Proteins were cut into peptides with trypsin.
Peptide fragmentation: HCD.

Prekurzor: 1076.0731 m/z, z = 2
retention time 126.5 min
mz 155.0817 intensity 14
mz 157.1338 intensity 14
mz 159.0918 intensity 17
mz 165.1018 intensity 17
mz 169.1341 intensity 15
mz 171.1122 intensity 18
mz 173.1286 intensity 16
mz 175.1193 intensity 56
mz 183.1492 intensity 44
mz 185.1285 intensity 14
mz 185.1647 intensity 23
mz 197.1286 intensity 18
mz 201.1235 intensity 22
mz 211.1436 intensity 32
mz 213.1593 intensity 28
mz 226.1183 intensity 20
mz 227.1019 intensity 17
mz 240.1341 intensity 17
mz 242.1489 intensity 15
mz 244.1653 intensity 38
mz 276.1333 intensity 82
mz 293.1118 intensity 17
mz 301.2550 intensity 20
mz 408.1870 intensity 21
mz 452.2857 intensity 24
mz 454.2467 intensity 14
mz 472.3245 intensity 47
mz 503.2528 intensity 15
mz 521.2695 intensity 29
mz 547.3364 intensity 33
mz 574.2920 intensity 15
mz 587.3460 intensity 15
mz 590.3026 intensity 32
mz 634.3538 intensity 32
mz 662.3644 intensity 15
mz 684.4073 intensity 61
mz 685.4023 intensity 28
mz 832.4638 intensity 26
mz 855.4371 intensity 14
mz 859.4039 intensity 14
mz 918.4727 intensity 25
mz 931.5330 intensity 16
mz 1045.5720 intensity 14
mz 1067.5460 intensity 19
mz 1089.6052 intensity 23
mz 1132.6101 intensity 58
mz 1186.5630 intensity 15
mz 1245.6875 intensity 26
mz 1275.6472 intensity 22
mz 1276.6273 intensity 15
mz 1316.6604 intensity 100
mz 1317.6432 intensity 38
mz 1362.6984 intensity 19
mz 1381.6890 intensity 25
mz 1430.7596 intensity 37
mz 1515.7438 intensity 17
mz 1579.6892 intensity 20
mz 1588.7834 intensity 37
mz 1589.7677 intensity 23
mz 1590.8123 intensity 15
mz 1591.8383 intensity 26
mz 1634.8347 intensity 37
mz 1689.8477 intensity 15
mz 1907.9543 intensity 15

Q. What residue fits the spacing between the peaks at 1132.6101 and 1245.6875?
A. The interval measures 113.0774 and matches leucine or isoleucine (L/I), residue mass 113.0841.

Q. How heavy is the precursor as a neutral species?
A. Taking the proton mass 1.00728 off the m/z and then multiplying by 2 gives 2150.132 Da.

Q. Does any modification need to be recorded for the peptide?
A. No reportable modification.

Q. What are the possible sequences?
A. FQIQGFNAISNVGLDRFPK
Conf.: 0.99

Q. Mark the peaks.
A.
244.1653	y2 +PK
547.3364	y4 +RF
662.3644	y5 +D
832.4638	y7 +GL
931.5330	y8 +V
1045.5720	y9 +N
1132.6101	y10 +S
1245.6875	y11 +I
1430.7596	y13 +NA
1634.8347	y15 +GF
276.1333	b2 +FQ
574.2920	b5 +IQG
1907.9543	b17
1067.5460	precursor-NH3^2

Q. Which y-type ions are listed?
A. y2, y4, y5, y7, y8, y9, y10, y11, y13 and y15.